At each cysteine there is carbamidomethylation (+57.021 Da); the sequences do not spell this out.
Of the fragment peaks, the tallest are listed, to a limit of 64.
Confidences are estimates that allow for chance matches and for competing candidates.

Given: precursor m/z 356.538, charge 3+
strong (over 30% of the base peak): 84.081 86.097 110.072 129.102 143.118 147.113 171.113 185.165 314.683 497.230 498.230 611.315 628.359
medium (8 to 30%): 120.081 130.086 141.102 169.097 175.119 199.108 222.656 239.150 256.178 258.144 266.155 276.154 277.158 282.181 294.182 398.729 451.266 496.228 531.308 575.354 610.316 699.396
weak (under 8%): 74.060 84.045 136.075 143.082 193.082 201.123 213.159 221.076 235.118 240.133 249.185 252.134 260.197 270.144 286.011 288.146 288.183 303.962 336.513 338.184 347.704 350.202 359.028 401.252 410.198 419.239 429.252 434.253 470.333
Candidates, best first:
#1 AVTPAPPMKR (prob. 0.99)
Mods: none | Formula: C47H82N14O12S | Bond coverage: 7 of 9 | Neutral mass: 1066.592 Da
Assignments: 74.060: Imm-T, 84.081: Imm-K-NH3, 143.118: a2, 171.113: b2, 175.119: y1, 252.134: int(TPA-H2O), 266.155: y4(2+), 270.144: int(TPA), 314.683: y5(2+), 350.202: y6(2+), 398.729: y7(2+), 434.253: y3, 531.308: y4, 628.359: y5, 699.396: y6

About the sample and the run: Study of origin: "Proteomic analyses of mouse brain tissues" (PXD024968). Sample: Mus musculus. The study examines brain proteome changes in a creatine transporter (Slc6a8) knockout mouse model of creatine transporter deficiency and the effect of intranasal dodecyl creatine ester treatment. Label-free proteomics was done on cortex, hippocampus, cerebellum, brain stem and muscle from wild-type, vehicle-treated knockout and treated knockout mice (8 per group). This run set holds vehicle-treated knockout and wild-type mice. Proteins were proteolysed with trypsin. Peptides were fragmented with HCD and the spectra were recorded on Q Exactive HF.